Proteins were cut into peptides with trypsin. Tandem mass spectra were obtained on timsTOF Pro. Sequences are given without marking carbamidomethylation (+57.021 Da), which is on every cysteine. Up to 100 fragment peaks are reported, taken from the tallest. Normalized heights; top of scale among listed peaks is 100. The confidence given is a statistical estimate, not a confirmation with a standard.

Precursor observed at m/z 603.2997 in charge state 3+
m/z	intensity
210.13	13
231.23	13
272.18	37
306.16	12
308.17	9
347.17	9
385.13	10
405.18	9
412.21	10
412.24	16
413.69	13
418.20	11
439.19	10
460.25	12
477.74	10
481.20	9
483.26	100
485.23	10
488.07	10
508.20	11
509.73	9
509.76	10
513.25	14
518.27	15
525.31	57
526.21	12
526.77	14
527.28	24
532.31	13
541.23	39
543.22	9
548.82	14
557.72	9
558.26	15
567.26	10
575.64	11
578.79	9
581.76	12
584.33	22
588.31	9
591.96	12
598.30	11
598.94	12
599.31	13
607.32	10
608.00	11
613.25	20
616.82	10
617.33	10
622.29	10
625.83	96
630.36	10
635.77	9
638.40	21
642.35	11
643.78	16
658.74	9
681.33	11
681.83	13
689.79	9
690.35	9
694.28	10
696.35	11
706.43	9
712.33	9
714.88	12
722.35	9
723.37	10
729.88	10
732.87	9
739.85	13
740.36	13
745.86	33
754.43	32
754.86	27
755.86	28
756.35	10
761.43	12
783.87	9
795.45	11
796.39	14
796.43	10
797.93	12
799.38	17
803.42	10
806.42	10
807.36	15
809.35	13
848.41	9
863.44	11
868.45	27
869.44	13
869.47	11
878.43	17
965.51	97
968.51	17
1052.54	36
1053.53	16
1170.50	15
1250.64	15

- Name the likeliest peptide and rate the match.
  WIEEPTSPDDILGHAK (0.99)

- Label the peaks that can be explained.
  412.24 = y4, 525.31 = y5, 638.40 = y6, 868.45 = y8, 965.51 = y9, 483.26 = y9++, 1052.54 = y10, 526.77 = y10++, 1250.64 = y12, 625.83 = y12++, 690.35 = y13++, 754.86 = y14++, 558.26 = b4, 1170.50 = b10, 616.82 = y12-H2O++, 681.33 = y13-H2O++, 681.83 = y13-NH3++, 745.86 = y14-H2O++, 272.18 = a2, 613.25 = PTSPDD internal

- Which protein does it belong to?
  Mitochondrial enolase superfamily member 1 (EDS130_LOCUS29822, A0A815CMF6, Adineta ricciae), residues 278 to 293; it is shared, with other genes numbering 7.